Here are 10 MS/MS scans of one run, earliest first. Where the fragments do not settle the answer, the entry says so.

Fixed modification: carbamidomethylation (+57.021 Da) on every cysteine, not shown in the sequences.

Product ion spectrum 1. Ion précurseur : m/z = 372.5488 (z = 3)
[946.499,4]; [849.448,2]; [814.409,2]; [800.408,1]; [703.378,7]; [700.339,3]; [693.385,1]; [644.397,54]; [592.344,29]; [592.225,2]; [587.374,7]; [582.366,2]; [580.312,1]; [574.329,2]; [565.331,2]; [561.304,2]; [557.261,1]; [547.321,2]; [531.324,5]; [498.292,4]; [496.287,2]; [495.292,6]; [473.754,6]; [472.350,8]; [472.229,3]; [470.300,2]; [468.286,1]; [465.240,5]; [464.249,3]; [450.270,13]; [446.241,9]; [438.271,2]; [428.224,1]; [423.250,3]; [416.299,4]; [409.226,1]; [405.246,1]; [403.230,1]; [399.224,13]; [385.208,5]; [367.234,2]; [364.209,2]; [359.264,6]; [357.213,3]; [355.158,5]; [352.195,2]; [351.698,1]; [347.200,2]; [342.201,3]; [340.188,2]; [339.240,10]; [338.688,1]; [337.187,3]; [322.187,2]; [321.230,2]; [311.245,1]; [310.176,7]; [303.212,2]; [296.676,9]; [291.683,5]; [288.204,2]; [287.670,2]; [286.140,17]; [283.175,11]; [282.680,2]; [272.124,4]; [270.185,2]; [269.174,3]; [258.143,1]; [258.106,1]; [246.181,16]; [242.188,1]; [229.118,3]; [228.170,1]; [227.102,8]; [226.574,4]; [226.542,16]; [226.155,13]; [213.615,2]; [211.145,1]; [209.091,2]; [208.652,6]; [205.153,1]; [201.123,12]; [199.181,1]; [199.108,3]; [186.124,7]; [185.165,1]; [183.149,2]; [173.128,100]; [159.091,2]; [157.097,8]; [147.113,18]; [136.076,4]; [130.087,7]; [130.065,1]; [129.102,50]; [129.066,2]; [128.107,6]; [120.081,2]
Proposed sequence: GKPYFYLVK selected as M+1, 80%; ERWLDLRK, 15%
Peaks accounted for for the first candidate:
120.081 imm F
129.102 y(1)-H2O
130.087 y(1)-NH3
136.076 imm Y
147.113 y(1)
186.124 b(2)
228.170 y(2)-H2O
246.181 y(2)
283.175 b(3)
359.264 y(3)
428.224 b(4)-H2O
446.241 b(4)
Probable co-eluting peptide: VGDIIVK (2+, m/z 372.24): b(2) 157.097, b(3) 272.124, b(4) 385.208, y(4) 472.350, b(5) 498.292, y(5) 587.374, y(6) 644.397

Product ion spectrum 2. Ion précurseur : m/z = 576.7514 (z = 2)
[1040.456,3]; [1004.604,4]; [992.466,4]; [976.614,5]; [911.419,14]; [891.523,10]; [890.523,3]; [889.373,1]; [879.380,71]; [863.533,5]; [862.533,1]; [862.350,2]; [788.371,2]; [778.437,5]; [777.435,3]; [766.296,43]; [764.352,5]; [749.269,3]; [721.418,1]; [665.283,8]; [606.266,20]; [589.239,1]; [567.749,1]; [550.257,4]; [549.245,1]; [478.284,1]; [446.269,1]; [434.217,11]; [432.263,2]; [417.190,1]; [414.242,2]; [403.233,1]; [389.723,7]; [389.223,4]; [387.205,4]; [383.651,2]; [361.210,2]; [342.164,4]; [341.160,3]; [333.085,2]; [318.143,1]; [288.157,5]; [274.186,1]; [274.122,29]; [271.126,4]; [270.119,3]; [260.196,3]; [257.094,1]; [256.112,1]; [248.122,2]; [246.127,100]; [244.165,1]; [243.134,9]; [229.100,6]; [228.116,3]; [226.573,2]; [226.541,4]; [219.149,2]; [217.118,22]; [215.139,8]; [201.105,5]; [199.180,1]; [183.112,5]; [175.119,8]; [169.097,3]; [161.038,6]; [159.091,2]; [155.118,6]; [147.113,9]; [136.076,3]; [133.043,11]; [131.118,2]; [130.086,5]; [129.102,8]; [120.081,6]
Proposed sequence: CILCGDCVR, 99%
Molecular formula: C44H77N15O15S3
Matched intensity: 57%
Source protein: Hydrogenase, Fe-only (Ferpe_0862, H9UBT3)
Protein's organism: Fervidobacterium pennivorans
Peaks accounted for:
133.043 a(1)
175.119 y(1)
246.127 a(2)
256.112 b(2)-H2O
274.122 b(2)
274.186 y(2)
333.085 internal CGD
383.651 y(6)^2
387.205 b(3)
417.190 y(3)-NH3
434.217 y(3)
549.245 y(4)
567.749 prec-H2O^2
589.239 y(5)-NH3
606.266 y(5)
749.269 y(6)-NH3
766.296 y(6)
862.350 y(7)-NH3
879.380 y(7)
992.466 y(8)
Probable co-eluting peptide: IEFVDSNSSR (2+, m/z 577.28): b(2) 243.134, y(5) 550.257, y(6) 665.283, y(7) 764.352, y(8) 911.419, y(9) 1040.456

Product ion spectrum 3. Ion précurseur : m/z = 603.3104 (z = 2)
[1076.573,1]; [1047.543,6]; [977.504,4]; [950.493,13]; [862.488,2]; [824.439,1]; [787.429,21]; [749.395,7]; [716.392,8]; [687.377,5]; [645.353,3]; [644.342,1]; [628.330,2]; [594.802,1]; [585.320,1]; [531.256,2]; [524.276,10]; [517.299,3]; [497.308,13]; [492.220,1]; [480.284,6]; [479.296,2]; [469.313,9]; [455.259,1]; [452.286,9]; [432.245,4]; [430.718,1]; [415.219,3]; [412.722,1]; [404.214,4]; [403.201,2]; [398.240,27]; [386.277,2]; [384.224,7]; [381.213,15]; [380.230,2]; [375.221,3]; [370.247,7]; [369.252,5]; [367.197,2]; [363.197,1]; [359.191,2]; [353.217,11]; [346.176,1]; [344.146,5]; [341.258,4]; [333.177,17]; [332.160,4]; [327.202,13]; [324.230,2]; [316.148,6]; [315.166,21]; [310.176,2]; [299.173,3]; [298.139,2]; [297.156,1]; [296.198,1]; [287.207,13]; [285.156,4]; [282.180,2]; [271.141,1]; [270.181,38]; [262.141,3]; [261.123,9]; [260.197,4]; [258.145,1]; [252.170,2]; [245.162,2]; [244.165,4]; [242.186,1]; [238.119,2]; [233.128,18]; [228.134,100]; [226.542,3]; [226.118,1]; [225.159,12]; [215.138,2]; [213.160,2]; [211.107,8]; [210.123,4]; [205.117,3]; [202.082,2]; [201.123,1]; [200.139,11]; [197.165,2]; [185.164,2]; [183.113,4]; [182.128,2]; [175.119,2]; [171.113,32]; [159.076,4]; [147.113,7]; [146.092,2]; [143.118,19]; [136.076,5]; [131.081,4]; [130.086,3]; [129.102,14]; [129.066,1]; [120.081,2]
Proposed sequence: GTPYAAQLAADK, 99%
Molecular formula: C53H84N14O18
Matched intensity: 40%
Source protein: Small ribosomal subunit protein uS11 (rpsK, H9UD71)
Protein's organism: Fervidobacterium pennivorans
Peaks accounted for:
129.102 y(1)-H2O
130.086 y(1)-NH3
131.081 a(2)
136.076 imm Y
147.113 y(1)
159.076 b(2)
228.134 a(3)
238.119 b(3)-H2O
262.141 y(2)
271.141 internal AAQ
315.166 y(3)-H2O
316.148 y(3)-NH3
332.160 internal PYA
333.177 y(3)
384.224 internal AAQL
404.214 y(4)
517.299 y(5)
524.276 y(10)^2
531.256 internal PYAAQ
594.802 prec-NH3^2
628.330 y(6)-NH3
644.342 internal PYAAQL
645.353 y(6)
716.392 y(7)
787.429 y(8)
950.493 y(9)
1047.543 y(10)

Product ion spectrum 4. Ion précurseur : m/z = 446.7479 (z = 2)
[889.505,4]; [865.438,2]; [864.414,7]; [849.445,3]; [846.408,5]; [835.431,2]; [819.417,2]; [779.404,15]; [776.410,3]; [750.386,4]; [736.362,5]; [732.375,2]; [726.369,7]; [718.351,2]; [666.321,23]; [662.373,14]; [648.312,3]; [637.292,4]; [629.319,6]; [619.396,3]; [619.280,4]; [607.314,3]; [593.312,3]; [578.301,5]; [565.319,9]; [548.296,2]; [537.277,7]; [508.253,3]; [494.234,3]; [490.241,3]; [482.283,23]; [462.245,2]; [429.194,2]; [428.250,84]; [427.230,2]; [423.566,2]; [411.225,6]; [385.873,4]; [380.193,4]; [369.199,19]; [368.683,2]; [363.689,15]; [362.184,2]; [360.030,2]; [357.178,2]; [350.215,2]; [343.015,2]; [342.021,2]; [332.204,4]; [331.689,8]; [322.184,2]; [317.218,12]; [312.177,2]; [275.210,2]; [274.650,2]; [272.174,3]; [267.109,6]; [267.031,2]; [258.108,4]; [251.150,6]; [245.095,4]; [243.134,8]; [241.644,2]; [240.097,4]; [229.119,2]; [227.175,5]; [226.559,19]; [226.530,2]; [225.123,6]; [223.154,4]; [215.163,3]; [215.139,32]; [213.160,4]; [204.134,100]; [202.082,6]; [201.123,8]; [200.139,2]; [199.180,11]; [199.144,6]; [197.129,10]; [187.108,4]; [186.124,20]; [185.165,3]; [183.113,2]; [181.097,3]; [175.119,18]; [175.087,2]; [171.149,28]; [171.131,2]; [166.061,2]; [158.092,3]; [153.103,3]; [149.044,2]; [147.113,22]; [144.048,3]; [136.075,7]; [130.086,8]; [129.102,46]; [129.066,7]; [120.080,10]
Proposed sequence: ILENTFR, 90%
Molecular formula: C40H65N11O12
Matched intensity: 12%
Source protein: Nucleotide sugar dehydrogenase (Ferpe_0090, H9U9Q9)
Protein's organism: Fervidobacterium pennivorans
Peaks accounted for:
120.080 imm F
158.092 y(1)-NH3
175.119 y(1)
199.180 a(2)
227.175 b(2)
322.184 y(2)
537.277 y(4)
648.312 y(5)-H2O
666.321 y(5)
779.404 y(6)

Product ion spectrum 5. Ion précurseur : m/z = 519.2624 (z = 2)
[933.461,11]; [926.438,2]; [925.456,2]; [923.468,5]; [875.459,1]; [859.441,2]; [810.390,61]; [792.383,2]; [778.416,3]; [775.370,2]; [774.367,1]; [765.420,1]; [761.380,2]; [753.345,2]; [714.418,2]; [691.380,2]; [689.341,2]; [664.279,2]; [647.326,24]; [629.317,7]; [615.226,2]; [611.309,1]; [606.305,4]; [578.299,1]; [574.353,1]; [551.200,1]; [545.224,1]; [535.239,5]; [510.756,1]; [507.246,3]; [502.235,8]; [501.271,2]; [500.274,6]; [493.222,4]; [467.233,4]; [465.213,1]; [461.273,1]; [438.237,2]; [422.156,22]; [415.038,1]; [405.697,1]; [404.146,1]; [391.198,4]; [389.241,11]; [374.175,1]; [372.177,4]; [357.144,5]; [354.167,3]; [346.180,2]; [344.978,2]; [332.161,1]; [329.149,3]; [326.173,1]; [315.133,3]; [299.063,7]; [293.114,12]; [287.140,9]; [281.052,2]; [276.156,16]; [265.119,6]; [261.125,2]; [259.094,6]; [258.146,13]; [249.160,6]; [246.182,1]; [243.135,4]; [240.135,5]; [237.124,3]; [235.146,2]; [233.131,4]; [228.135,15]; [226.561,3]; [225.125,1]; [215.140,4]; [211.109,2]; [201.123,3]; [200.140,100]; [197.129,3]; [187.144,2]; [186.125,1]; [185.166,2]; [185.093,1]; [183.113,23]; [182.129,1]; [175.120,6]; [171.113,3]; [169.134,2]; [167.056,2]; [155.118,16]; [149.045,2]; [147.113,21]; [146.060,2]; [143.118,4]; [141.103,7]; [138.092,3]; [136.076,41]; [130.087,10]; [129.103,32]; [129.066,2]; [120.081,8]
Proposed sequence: NLYEEIEK, 99%
Molecular formula: C46H72N10O17
Matched intensity: 67%
Source protein: Family 4 glycosyl hydrolase, alpha-galactosidase/6-phospho-beta-glucosidase (Ferpe_1126, H9UCI4)
Protein's organism: Fervidobacterium pennivorans
Peaks accounted for:
129.103 y(1)-H2O
130.087 y(1)-NH3
136.076 imm Y
147.113 y(1)
200.140 a(2)
211.109 b(2)-NH3
215.140 internal EI-CO
225.125 internal EI-H2O
228.135 b(2)
243.135 internal EI
258.146 y(2)-H2O
259.094 internal EE
265.119 internal YE-CO
276.156 y(2)
293.114 internal YE
354.167 internal EEI-H2O
372.177 internal EEI
374.175 b(3)-NH3
389.241 y(3)
391.198 b(3)
404.146 internal YEE-H2O
405.697 y(6)^2
422.156 internal YEE
500.274 y(4)-H2O
502.235 b(4)-H2O
535.239 internal LYEE
629.317 y(5)-H2O
647.326 y(5)
792.383 y(6)-H2O
810.390 y(6)
923.468 y(7)
Probable co-eluting peptide: YPSLLGM[+15.9949]NK (2+, m/z 519.77): b(2) 261.125, y(4) 465.213, y(5) 578.299, y(6) 691.380, y(7) 778.416

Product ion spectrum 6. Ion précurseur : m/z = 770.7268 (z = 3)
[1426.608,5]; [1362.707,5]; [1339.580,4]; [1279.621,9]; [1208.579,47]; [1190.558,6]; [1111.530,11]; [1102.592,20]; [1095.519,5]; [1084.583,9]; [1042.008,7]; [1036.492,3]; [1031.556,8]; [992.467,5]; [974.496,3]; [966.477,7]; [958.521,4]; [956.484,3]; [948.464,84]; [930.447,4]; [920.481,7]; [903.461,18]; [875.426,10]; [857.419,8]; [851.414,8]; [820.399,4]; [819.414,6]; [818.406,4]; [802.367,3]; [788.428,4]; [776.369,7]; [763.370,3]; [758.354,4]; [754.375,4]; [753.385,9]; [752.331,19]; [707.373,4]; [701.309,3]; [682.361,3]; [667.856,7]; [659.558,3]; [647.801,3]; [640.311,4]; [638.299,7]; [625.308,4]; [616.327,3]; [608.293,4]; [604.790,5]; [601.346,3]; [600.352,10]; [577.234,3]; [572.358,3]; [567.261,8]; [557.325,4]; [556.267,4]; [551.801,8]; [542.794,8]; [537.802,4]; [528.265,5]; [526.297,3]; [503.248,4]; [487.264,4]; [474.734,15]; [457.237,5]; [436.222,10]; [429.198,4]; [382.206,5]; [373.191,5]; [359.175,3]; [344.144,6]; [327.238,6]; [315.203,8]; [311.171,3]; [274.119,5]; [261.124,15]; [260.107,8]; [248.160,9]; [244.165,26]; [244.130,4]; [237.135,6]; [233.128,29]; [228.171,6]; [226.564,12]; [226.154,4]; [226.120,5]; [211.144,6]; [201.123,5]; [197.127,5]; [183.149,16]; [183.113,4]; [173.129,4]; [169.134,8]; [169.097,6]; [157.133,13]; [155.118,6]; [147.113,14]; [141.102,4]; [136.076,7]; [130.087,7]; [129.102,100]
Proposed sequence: KVVCLSTDKAPYPVNAMGMTK, 99%
Molecular formula: C100H168N26O30S3
Matched intensity: 67%
Source protein: UDP-glucose 4-epimerase (Ferpe_0104, H9U9S3)
Protein's organism: Fervidobacterium pennivorans
Peaks accounted for:
129.102 y(1)-H2O
130.087 y(1)-NH3
136.076 imm Y
141.102 internal AP-CO
147.113 y(1)
155.118 b(3)-H2O^2
169.097 internal AP
169.134 internal PV-CO
173.129 internal LS-CO
183.113 internal LS-H2O
197.127 internal PV
201.123 internal LS
211.144 b(2)-NH3
228.171 b(2)
233.128 internal PY-CO
244.130 internal DK
248.160 y(2)
260.107 internal VC
261.124 internal PY
274.119 internal CL
311.171 internal PVN
327.238 b(3)
359.175 internal VVC
373.191 internal VCL
382.206 internal PVNA
436.222 y(4)
474.734 y(9)^2
487.264 b(4)
542.794 b(10)-H2O^2
551.801 b(10)^2
556.267 y(10)^2
567.261 y(5)
572.358 a(5)
600.352 b(5)
604.790 y(11)^2
638.299 y(6)
640.311 y(12)^2
788.428 b(7)
851.414 y(8)
903.461 b(8)
930.447 y(9)-H2O
948.464 y(9)
992.467 y(18)^2
1031.556 b(9)
1042.008 y(19)^2
1084.583 b(10)-H2O
1102.592 b(10)
1111.530 y(10)
1190.558 y(11)-H2O
1208.579 y(11)
1279.621 y(12)
1362.707 b(12)

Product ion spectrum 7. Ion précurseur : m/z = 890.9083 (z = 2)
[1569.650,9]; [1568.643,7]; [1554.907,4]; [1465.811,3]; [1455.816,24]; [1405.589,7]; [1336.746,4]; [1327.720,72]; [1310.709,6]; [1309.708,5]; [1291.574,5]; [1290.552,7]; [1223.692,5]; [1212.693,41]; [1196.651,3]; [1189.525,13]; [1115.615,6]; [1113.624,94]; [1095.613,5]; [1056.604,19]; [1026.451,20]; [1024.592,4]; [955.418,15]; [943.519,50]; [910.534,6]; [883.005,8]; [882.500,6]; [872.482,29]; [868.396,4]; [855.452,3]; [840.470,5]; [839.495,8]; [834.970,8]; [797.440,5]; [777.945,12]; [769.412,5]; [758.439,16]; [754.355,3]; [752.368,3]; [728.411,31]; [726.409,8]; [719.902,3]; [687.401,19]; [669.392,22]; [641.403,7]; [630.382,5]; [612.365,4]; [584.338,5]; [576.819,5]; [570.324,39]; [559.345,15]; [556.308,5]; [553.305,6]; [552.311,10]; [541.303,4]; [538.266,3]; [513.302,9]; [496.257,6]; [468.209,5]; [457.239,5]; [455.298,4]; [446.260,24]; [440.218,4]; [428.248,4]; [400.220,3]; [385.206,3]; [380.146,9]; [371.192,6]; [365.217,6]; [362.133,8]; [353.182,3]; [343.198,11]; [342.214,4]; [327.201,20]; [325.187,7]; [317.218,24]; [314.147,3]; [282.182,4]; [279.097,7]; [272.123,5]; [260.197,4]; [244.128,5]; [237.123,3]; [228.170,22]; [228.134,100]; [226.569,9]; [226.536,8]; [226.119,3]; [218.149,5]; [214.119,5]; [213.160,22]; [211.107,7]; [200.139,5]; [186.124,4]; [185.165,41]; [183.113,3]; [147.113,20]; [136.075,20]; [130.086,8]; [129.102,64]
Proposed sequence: VIYDTYASNEEMFAK, 99%
Molecular formula: C80H117N17O27S
Matched intensity: 22%
Source protein: Spermidine/putrescine-binding periplasmic protein (Ferpe_1698, H9UE12)
Protein's organism: Fervidobacterium pennivorans
Peaks accounted for:
129.102 y(1)-H2O
130.086 y(1)-NH3
136.075 imm Y
147.113 y(1)
185.165 a(2)
200.139 y(2)-H2O
213.160 b(2)
218.149 y(2)
365.217 y(3)
496.257 y(4)
868.396 y(7)
955.418 y(8)
1026.451 y(9)
1189.525 y(10)
1290.552 y(11)
1405.589 y(12)
1568.643 y(13)
1569.650 y(13) iso1

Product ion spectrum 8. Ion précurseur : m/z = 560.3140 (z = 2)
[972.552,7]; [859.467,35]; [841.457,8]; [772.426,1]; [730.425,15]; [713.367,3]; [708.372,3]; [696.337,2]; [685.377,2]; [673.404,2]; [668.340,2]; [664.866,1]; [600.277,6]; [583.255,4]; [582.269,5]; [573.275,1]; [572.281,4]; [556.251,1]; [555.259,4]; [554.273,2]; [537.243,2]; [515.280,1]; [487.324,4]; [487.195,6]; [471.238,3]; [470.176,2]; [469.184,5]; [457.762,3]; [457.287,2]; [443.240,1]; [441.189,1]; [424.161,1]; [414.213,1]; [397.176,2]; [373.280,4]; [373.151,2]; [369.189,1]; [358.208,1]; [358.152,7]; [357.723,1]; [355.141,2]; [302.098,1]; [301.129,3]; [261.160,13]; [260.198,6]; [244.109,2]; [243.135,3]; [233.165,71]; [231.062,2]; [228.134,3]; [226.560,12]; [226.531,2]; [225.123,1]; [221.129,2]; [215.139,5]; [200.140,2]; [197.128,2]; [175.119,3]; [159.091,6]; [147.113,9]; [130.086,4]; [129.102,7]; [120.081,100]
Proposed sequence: FLEGWNILK, 99%
Molecular formula: C55H82N12O13
Matched intensity: 79%
Source protein: Methionine--tRNA ligase (metG, H9UC66)
Protein's organism: Fervidobacterium pennivorans
Peaks accounted for:
120.081 imm F
129.102 y(1)-H2O
130.086 y(1)-NH3
147.113 y(1)
159.091 imm W
200.140 internal NI-CO
215.139 internal LE-CO
225.123 internal LE-H2O
228.134 internal NI
233.165 a(2)
243.135 internal LE
244.109 internal GW
260.198 y(2)
261.160 b(2)
301.129 internal WN
355.141 internal EGW-H2O
358.152 internal GWN
373.151 internal EGW
373.280 y(3)
414.213 internal WNI
471.238 internal GWNI
487.195 internal EGWN
487.324 y(4)
673.404 y(5)
730.425 y(6)
841.457 y(7)-H2O
859.467 y(7)
972.552 y(8)

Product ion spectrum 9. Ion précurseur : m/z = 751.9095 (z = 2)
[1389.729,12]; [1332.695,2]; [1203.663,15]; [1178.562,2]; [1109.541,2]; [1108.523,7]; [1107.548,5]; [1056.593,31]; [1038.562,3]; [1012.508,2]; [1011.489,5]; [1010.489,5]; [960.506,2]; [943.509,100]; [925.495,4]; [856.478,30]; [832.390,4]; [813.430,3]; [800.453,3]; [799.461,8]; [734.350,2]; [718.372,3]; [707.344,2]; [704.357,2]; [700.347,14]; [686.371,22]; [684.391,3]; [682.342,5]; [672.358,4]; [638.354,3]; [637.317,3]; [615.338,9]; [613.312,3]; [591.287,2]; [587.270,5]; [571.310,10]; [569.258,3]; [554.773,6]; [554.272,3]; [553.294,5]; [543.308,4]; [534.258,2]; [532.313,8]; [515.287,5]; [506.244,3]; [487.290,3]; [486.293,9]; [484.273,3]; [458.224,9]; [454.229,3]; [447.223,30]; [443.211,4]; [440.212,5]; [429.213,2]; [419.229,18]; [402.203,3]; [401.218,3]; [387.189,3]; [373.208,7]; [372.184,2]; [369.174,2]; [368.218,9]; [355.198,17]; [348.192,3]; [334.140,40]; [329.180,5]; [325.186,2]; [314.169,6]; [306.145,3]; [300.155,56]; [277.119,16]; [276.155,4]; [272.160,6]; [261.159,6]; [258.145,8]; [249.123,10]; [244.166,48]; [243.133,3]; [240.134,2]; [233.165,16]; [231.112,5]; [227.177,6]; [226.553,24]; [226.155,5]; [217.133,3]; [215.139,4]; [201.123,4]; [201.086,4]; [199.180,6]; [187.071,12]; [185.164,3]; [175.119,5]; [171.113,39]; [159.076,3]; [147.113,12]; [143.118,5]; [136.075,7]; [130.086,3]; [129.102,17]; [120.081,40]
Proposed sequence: IGEFISGIAELEPK, 99%
Molecular formula: C69H111N15O22
Matched intensity: 73%
Source protein: Diguanylate cyclase (GGDEF) domain-containing protein (Ferpe_0784, H9UBK8)
Protein's organism: Fervidobacterium pennivorans
Peaks accounted for:
120.081 imm F
129.102 y(1)-H2O
130.086 y(1)-NH3
143.118 a(2)
147.113 y(1)
159.076 internal GE-CO
171.113 b(2)
187.071 internal GE
201.086 internal AE
201.123 internal IS
215.139 internal EL-CO
226.155 y(2)-H2O
233.165 internal FI-CO
240.134 internal ISG-H2O
243.133 internal EL
244.166 y(2)
249.123 internal EF-CO
258.145 internal ISG
261.159 internal FI
272.160 a(3)
277.119 internal EF
300.155 b(3)
314.169 internal IAE
329.180 internal SGIA
334.140 internal GEF
348.192 internal FIS
355.198 y(3)-H2O
373.208 y(3)
419.229 a(4)
429.213 b(4)-H2O
443.211 internal AELE
447.223 b(4)
486.293 y(4)
615.338 y(5)
686.371 y(6)
704.357 b(7)
799.461 y(7)
856.478 y(8)
925.495 y(9)-H2O
943.509 y(9)
1056.593 y(10)
1203.663 y(11)
1332.695 y(12)
1389.729 y(13)

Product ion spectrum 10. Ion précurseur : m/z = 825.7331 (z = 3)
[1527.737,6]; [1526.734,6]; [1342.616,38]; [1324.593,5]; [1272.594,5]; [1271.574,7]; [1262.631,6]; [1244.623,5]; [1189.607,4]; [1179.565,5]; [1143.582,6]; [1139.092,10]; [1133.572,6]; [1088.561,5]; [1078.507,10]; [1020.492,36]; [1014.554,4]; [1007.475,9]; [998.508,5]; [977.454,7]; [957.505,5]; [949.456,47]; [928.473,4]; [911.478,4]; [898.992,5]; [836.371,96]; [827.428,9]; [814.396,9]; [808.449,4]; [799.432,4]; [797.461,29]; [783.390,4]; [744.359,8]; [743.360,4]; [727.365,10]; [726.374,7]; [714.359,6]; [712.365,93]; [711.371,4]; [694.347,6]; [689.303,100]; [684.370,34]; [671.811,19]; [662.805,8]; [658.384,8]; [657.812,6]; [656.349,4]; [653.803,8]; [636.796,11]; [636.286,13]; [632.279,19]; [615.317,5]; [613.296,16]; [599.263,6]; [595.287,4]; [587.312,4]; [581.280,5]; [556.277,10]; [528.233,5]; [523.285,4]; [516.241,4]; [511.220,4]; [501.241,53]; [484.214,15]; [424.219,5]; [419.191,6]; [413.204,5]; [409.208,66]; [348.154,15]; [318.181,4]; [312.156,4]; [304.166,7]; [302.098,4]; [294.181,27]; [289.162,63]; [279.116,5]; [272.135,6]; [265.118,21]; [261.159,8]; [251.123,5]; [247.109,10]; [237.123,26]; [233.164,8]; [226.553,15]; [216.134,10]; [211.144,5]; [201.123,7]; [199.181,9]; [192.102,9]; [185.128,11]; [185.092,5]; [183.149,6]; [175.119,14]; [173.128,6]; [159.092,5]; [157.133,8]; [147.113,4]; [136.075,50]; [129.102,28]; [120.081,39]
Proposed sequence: YTTYSKPSIDDALALFGMPDNR, 99%
Molecular formula: C110H167N27O36S
Matched intensity: 57%
Source protein: Sugar kinase, ribokinase (Ferpe_0507, H9UAV2)
Protein's organism: Fervidobacterium pennivorans
Peaks accounted for:
120.081 imm F
136.075 imm Y
157.133 internal AL-CO
173.128 internal SI-CO
175.119 y(1)
185.092 internal PS
185.128 internal AL
201.123 internal SI
216.134 internal SK
233.164 internal LF-CO
237.123 a(2)
247.109 b(2)-H2O
251.123 y(4)^2
261.159 internal LF
265.118 b(2)
272.135 y(2)-NH3
289.162 y(2)
302.098 internal DDA
318.181 internal LFG
348.154 b(3)-H2O
413.204 internal PSID
484.214 y(4)-NH3
501.241 y(4)
511.220 b(4)-H2O
528.233 internal PSIDD
599.263 internal PSIDDA
632.279 y(5)
636.286 b(11)^2
662.805 b(12)-H2O^2
671.811 b(12)^2
689.303 y(6)
744.359 b(6)
836.371 y(7)
949.456 y(8)
1020.492 y(9)
1133.572 y(10)
1271.574 b(11)
1324.593 b(12)-H2O
1342.616 b(12)
1526.734 b(14)
1527.737 b(14) iso1

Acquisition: Sample organism: Fervidobacterium pennivorans DSM 9078. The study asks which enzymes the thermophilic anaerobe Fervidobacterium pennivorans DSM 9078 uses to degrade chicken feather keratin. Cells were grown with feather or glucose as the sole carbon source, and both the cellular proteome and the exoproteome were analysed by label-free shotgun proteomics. Sample details: strain: DSM 9078; genome: CP003260. Proteins were subjected to digestion with trypsin. Instrument for these spectra: Orbitrap Exploris 480.